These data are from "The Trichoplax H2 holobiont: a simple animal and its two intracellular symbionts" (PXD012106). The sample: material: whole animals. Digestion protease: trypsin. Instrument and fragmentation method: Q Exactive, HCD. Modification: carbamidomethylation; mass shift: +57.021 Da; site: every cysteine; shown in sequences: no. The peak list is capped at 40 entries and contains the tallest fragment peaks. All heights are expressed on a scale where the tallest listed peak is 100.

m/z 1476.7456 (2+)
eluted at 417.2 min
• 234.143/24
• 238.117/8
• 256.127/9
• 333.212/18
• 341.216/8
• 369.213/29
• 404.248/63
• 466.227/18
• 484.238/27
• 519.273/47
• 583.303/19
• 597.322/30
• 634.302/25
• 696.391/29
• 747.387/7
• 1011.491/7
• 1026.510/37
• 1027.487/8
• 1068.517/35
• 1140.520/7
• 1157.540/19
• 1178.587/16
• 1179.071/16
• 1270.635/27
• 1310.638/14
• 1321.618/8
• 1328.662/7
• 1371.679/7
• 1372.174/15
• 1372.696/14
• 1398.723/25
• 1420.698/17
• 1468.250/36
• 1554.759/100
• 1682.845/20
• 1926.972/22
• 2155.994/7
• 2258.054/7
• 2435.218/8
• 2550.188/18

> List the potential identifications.
IPSALDVTNDMLKPFLEGYTLDDAVSK, very strong, 98%

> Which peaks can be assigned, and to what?
y2: 234.143
y3: 333.212
y4: 404.248
y5: 519.273
y6: 634.302
y7: 747.387
y9: 1011.491
y10: 1068.517
y12: 1310.638
y14: 1554.759
y15: 1682.845
y17: 1926.972
y21(2+): 1178.587
y25(2+): 1371.679
b4: 369.213
b6: 597.322
b7: 696.391
b10: 1026.510
b11: 1157.540
b12: 1270.635
b13: 1398.723
b11-NH3: 1140.520
a4: 341.216
p-NH3(2+): 1468.250
internal PSA-H2O: 238.117
internal PSA: 256.127
internal PSALD: 484.238
internal PSALDV: 583.303
y25(2+) iso1: 1372.174

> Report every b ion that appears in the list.
b4, b6, b7, b10, b11, b12 and b13.